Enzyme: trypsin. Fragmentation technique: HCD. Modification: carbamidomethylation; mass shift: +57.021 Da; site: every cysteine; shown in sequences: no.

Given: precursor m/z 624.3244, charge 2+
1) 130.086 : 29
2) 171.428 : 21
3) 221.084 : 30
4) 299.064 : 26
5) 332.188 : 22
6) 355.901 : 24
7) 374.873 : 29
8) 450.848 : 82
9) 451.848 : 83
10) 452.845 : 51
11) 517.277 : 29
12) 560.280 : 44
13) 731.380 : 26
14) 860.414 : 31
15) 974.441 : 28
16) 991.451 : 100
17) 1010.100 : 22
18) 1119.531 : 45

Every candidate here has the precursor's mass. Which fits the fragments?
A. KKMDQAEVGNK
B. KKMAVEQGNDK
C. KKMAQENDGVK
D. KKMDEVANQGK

The answer is KKMDEVANQGK, option D. The b and y ions that match come to 4 for A, 4 for B, 4 for C and 7 for D.

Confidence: 99%
Marked peaks: [(332.188, "y3"), (517.277, "y5"), (860.414, "y8"), (991.451, "y9"), (1119.531, "y10"), (560.280, "y10(2+)"), (731.380, "b6"), (130.086, "y1-NH3"), (974.441, "y9-NH3")]